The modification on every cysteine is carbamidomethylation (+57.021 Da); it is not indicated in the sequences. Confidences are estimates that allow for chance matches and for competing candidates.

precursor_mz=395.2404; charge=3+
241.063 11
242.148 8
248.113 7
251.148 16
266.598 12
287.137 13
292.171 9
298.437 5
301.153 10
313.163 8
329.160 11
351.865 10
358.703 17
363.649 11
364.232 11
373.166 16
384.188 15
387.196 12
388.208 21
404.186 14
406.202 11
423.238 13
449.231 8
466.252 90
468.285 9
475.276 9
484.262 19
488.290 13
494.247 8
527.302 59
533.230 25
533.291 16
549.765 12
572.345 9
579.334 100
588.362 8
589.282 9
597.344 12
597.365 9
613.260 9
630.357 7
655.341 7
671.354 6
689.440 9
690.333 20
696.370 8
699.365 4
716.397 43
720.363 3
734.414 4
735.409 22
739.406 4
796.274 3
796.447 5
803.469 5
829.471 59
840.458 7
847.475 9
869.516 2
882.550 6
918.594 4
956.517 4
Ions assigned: none
Possible peptides: unassigned

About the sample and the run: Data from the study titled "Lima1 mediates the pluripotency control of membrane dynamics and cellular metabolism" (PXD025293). The sample material stems from Mus musculus. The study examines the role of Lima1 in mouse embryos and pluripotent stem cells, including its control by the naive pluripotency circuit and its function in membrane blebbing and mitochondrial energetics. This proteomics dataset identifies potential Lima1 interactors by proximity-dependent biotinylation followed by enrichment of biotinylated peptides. Experimental condition: treatment: proximity-dependent biotinylation of Lima1 interactors; extract: anti-biotin antibody enrichment of biotinylated peptides. Protein digestion was performed with trypsin. Mass spectrometer: timsTOF Pro. Fragment peaks have been charge-reduced to 1+ wherever their charge could be determined.